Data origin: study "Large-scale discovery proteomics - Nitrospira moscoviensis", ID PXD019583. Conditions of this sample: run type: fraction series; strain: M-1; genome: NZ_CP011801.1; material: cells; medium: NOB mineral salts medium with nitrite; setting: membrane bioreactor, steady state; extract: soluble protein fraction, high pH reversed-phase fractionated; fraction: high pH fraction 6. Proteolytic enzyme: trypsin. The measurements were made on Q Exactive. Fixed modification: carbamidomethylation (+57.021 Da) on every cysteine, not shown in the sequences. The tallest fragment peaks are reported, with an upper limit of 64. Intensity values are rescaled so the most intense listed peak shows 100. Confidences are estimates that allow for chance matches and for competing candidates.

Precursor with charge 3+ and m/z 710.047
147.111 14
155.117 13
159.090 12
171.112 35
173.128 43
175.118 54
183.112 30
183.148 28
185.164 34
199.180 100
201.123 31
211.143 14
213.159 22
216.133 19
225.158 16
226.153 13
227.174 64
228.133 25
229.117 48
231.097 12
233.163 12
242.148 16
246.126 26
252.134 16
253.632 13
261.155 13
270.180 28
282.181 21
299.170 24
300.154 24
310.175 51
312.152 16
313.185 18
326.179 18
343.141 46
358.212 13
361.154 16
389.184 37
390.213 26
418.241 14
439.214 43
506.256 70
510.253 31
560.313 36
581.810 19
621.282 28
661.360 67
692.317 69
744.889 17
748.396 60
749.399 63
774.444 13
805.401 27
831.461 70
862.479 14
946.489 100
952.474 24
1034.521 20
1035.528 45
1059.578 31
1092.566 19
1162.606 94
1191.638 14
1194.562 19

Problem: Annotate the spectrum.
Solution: 175.118 -> y1 +R | 506.256 -> y4 +GHH | 253.632 -> y4++ | 621.282 -> y5 +D | 692.317 -> y6 +A | 805.401 -> y7 +I | 952.474 -> y8 +F | 1162.606 -> y10 +PL | 581.810 -> y10++ | 310.175 -> b3 +[Gln->pyro-Glu]-QVV | 439.214 -> b4 +E | 510.253 -> b5 +A | 744.889 -> y13-NH3++ | 183.112 -> a2 | 282.181 -> a3 | 300.154 -> VEA internal | 313.185 -> ALQ internal | 358.212 -> PLF internal

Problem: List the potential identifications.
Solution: {"[Gln->pyro-Glu]-QVVEALQSKPLFIADGHHR": "99%"}

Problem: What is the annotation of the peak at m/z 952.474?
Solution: Identity of m/z 952.474: y8 - the last 8 residues (FIADGHHR), charge 1+.